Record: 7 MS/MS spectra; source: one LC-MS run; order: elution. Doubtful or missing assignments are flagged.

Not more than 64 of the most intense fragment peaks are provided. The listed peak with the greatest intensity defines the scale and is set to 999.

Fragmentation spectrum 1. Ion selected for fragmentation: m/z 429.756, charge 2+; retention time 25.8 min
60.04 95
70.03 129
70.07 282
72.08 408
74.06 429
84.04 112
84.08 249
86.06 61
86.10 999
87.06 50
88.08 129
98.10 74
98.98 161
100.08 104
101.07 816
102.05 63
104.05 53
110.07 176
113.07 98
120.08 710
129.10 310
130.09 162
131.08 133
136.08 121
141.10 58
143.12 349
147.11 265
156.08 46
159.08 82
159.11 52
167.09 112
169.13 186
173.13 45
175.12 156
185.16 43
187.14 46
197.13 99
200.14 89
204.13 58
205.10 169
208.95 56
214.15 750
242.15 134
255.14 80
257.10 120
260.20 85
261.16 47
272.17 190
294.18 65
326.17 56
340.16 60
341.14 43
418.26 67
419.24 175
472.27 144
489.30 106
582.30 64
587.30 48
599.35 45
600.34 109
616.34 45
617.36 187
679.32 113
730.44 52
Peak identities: y1 +K 147.11 | y2 +L 260.20 | y4 +SA 418.26 | y5 +A 489.30 | y6 +Q 617.36 | y7 +L 730.44 | b2 +[+57.0215]-AL 242.15 | y1-H2O 129.10 | y1-NH3 130.09 | y5-NH3 472.27 | y6-H2O 599.35 | y6-NH3 600.34 | a1 101.07 | a2 214.15 | immonium S 60.04 | immonium Q-NH3 84.04 | immonium K-NH3 84.08 | immonium L/I 86.10
Possible sequences:
1. [+57.0215]-ALQASALK: 85%
Calculated mass: 857.4971 Da

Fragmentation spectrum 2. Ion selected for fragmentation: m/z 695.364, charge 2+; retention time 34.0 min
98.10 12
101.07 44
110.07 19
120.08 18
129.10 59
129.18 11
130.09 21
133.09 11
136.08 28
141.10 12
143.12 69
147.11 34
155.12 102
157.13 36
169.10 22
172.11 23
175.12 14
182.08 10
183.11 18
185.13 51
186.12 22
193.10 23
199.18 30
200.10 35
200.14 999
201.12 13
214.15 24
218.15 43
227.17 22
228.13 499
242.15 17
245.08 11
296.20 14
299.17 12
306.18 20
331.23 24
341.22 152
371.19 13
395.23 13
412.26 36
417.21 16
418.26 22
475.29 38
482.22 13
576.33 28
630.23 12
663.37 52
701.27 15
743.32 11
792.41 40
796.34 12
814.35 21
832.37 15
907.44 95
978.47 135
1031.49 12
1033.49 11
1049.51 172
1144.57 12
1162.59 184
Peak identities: y1 +K 147.11 | y2 +A 218.15 | y3 +I 331.23 | y4 +S 418.26 | y5 +G 475.29 | y6 +T 576.33 | y7 +S 663.37 | y8 +E 792.41 | y9 +D 907.44 | y10 +A 978.47 | y11 +A 1049.51 | y12 +L 1162.59 | b2 +[+57.0215]-GI 228.13 | b3 +L 341.22 | b4 +A 412.26 | y1-H2O 129.10 | y1-NH3 130.09 | y2-NH3 201.12 | y11-H2O 1031.49 | y12-H2O 1144.57 | a2 200.14 | int(LA-CO) 157.13 | int(LA) 185.13 | int(IL-CO) 199.18 | int(IL) 227.17 | int(DE) 245.08 | int(LAAD) 371.19
Possible sequences:
1. [+57.0215]-GILAADESTGSIAK: 65%

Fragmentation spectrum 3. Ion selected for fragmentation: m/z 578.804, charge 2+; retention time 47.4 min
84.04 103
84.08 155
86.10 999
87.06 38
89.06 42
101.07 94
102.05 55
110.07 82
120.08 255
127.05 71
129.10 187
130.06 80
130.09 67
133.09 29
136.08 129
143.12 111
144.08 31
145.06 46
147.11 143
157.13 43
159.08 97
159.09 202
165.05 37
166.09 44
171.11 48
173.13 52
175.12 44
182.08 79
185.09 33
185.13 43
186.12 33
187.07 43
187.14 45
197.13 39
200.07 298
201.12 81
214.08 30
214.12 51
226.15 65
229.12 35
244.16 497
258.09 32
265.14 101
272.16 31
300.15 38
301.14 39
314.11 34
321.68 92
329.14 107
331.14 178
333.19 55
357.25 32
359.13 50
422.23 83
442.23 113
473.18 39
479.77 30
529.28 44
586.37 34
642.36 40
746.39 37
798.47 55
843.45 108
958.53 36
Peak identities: y1 +K 147.11 | y2 +P 244.16 | y3 +I 357.25 | y7 798.47 | b2 +[+57.0215]-DW 359.13 | b3 +N 473.18 | y1-H2O 129.10 | y1-NH3 130.09 | y2-H2O 226.15 | a1 145.06 | a2 331.14 | int(NVD) 329.14 | int(NVDL) 442.23 | immonium K-NH3 84.08 | immonium L/I 86.10 | immonium N 87.06 | immonium W 159.09
Possible sequences:
1. [+57.0215]-DWNVDLIPK: 65%

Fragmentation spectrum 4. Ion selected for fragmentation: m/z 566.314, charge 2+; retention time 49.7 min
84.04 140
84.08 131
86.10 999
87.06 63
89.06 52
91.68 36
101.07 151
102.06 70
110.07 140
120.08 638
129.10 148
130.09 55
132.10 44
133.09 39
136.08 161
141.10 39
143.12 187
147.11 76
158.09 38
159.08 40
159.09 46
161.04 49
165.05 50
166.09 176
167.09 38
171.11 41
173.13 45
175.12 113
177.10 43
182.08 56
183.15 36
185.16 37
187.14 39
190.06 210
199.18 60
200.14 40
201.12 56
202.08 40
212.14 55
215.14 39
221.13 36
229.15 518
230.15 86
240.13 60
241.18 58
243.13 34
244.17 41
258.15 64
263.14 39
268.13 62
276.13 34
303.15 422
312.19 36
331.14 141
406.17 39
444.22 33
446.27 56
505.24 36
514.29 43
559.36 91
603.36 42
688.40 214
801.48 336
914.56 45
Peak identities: y1 +R 175.12 | y4 +LAS 446.27 | y5 +I 559.36 | y6 +E 688.40 | y7 +I 801.48 | y8 +L 914.56 | b3 +GC[+57.0215]L 331.14 | b4 +I 444.22 | y1-NH3 158.09 | a2 190.06 | a3 303.15 | immonium E-H2O 84.04 | immonium L/I 86.10 | immonium E 102.06
Possible sequences:
1. GC[+57.0215]LIEILASR: 99%
Calculated mass: 1130.6118 Da
Specificity: one end was not made by the enzyme

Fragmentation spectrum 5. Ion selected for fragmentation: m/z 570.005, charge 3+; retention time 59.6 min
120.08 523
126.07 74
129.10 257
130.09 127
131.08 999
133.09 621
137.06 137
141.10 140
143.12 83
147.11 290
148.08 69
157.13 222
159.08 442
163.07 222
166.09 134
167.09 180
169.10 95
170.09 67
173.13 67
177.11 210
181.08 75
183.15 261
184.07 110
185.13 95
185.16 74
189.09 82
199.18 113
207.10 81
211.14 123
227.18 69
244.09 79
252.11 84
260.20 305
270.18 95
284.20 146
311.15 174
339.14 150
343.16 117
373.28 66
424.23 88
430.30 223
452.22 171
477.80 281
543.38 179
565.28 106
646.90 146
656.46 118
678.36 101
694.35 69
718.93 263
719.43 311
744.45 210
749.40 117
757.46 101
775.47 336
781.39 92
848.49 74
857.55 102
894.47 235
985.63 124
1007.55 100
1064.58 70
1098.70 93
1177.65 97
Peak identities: y1 +K 147.11 | y2 +L 260.20 | y3 +L 373.28 | y4 +G 430.30 | y5 +L 543.38 | y6 +I 656.46 | y9 +ETV 985.63 | y10 +L 1098.70 | y11++ +H[+57.0215] 646.90 | y13++ +SG 718.93 | y14++ +L 775.47 | b2 +SA 159.08 | y1-H2O 129.10 | y1-NH3 130.09 | a2 131.08 | int(ILG) 284.20 | int(SGH[+57.0215]) 339.14 | int(LSGH[+57.0215]) 452.22 | y13++ M+1 719.43
Possible sequences:
1. SALSGH[+57.0215]LETVILGLLK: 70%

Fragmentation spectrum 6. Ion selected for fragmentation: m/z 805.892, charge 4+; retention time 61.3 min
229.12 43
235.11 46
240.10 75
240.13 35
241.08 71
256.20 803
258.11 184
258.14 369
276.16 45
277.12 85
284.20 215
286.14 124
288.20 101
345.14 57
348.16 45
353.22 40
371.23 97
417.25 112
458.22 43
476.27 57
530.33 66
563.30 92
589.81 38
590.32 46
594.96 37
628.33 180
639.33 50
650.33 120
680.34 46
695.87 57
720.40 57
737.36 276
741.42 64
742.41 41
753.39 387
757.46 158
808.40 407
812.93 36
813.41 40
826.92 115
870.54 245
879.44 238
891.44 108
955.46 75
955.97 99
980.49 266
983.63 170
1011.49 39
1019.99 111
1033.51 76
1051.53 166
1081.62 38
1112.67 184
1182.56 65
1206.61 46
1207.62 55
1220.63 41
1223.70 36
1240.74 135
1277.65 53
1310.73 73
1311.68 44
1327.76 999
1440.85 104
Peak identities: y2 +EK 276.16 | y4 +SL 476.27 | y5 +S 563.30 | y6 +S 650.33 | y7 +S 737.36 | y8 +A 808.40 | y9 +A 879.44 | y10 +T 980.49 | y11 +A 1051.53 | y12 +M 1182.56 | b2 +[+57.0215]-DI 286.14 | b9 1206.61 | b10 +A 1277.65 | b10++ 639.33 | b11++ +L 695.87 | b12++ +D 753.39 | b13++ +F 826.92 | b14++ +E 891.44 | b15++ +Q 955.46 | b16++ +E 1019.99 | b16+++ 680.34 | y3-H2O 371.23 | y11-H2O 1033.51 | b16-NH3++ 1011.49 | a2 258.14 | int(LD) 229.12 | int(EQ-H2O) 240.10 | int(EQ) 258.11 | int(FE) 277.12 | int(VAL) 284.20 | b15++ M+1 955.97 | b9 M+1 1207.62
Possible sequences:
1. [+57.0215]-DIKEKLC[+57.0215]YVALDFEQEMATAASSSSLEK: 50%
2. DIKE[+57.0215]KLC[+57.0215]YVALDFEQEMATAASSSSLEK: 10%
3. DIK[+57.0215]EKLC[+57.0215]YVALDFEQEMATAASSSSLEK: 5%
4. DIKEK[+57.0215]LC[+57.0215]YVALDFEQEMATAASSSSLEK: 5%
Same sequence; the site is what is uncertain.

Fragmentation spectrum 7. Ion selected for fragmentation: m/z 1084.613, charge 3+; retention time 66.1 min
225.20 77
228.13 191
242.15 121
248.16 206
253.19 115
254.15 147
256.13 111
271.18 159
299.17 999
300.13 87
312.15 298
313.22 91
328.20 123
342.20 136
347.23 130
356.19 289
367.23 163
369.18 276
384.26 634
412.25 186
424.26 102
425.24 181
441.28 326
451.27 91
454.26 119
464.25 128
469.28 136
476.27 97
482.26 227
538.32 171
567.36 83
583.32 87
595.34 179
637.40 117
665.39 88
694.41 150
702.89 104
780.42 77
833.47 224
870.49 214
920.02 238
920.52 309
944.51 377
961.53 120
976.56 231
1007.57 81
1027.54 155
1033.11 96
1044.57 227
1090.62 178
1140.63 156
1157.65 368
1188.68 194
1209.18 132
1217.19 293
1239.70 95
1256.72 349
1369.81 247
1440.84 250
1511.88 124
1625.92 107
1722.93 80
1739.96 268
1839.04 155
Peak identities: y19++ 976.56 | y24++ 1209.18 | b8 833.47 | y2-NH3 271.18
Possible sequences:
1. YVVVTGITPTPLGEGKSTTTIGLVQALGAHLR picked at isotope +2: 45%

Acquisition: Runs compare knockout and wild-type samples across two acquisition batches. The later batch pairs liver and lung samples from individual knockout and wild-type animals; the earlier batch splits samples into H and L groups. Recorded for this sample: material: lung. Enzyme used for proteolysis: trypsin. Spectra were acquired by HCD fragmentation.